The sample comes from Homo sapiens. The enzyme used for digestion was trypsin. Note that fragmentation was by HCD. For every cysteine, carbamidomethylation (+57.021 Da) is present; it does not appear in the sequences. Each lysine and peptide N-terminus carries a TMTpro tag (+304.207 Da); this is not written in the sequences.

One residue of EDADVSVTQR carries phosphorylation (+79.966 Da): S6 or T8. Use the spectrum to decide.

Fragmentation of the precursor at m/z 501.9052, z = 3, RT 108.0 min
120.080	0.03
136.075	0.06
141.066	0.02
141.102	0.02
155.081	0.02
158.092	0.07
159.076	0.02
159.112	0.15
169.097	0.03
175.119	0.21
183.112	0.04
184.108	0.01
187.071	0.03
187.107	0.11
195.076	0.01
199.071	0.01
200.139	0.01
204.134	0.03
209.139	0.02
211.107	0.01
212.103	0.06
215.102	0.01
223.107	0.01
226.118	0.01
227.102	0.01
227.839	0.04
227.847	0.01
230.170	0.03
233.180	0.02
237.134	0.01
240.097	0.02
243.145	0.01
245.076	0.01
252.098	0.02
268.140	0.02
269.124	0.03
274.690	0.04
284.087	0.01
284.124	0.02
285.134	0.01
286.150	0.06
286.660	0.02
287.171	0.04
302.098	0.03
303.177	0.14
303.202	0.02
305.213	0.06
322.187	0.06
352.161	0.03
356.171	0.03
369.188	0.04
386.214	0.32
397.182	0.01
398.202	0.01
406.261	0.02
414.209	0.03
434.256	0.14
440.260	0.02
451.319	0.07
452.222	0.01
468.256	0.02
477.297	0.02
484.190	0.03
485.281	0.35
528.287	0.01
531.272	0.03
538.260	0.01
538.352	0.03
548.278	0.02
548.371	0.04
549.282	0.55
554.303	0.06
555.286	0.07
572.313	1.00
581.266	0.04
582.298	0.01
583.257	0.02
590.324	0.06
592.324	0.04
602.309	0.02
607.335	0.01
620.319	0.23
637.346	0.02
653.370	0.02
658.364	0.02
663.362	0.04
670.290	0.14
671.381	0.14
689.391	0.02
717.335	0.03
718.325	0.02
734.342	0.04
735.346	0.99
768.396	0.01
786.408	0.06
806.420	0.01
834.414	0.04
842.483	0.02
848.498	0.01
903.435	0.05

T8 bears the modification, and the peptide is EDADVSVT(+79.97)QR. Localization to T8 is in line with y3 at 484.190 and y4 at 583.257; localization to S6 is not.

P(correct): 99%
Assignments: 175.119 (y1 +R), 303.177 (y2 +Q), 484.190 (y3 +T(+79.97)), 583.257 (y4 +V), 670.290 (y5 +S), 434.256 (b1 +E), 549.282 (b2 +D), 620.319 (b3 +A), 735.346 (b4 +D), 834.414 (b5 +V), 158.092 (y1-NH3), 286.150 (y2-NH3), 386.214 (y3-H3PO4), 485.281 (y4-H3PO4), 243.145 (y4-H3PO4++), 572.313 (y5-H3PO4), 286.660 (y5-H3PO4++), 671.381 (y6-H3PO4), 786.408 (y7-H3PO4), 531.272 (b2-H2O), 602.309 (b3-H2O), 717.335 (b4-H2O), 903.435 (b6-H2O), 406.261 (a1), 592.324 (a3), 806.420 (a5), 159.076 (int DA-CO), 159.112 (int VS-CO), 169.097 (int VS-H2O), 187.071 (int DA), 187.107 (int VS), 215.102 (int DV), 302.098 (int DAD), 305.213 (whole tag)